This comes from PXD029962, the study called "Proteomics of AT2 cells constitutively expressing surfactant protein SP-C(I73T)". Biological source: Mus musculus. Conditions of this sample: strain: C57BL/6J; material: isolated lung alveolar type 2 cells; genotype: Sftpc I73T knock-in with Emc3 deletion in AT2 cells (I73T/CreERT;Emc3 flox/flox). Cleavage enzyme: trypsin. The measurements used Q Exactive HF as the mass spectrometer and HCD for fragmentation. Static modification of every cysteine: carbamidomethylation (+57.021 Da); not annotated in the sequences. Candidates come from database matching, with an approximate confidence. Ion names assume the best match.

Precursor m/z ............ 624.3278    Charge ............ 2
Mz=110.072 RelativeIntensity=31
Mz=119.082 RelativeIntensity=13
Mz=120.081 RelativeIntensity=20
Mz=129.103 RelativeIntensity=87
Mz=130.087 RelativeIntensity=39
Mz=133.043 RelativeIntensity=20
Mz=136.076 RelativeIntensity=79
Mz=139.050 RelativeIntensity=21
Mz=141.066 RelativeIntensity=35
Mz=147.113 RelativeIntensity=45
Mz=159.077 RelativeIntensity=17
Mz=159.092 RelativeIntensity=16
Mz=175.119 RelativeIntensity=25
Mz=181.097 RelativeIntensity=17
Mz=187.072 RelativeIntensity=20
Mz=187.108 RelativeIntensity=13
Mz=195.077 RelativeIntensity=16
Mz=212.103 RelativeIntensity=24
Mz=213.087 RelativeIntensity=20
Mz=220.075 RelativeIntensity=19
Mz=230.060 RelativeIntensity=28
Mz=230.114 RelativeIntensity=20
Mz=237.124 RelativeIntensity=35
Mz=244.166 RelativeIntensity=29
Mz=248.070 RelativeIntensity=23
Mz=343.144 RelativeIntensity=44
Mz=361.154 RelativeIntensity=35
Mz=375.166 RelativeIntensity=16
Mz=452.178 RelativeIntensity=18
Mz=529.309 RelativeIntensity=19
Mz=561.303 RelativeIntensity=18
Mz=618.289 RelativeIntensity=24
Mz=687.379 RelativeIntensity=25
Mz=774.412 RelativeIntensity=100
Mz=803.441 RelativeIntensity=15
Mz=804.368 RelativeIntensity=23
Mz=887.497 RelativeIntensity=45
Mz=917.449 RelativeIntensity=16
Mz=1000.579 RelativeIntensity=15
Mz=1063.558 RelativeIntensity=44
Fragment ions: 175.119 = y1 +R; 529.309 = y5; 687.379 = y7 +AS; 774.412 = y8 +S; 887.497 = y9 +L; 1000.579 = y10 +L; 248.070 = b2 +CS; 361.154 = b3 +L; 230.060 = b2-18; 343.144 = b3-18; 133.043 = a1; 220.075 = a2
Potential peptides:
* CSLLSASPASVR | 99%
Chemical formula: C51H90N16O18S | Theoretical neutral mass: 1246.6340 Da | Precursor error: +5.7 ppm | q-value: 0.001 | Species: Mus musculus | Precursor neutral mass: 1246.641 Da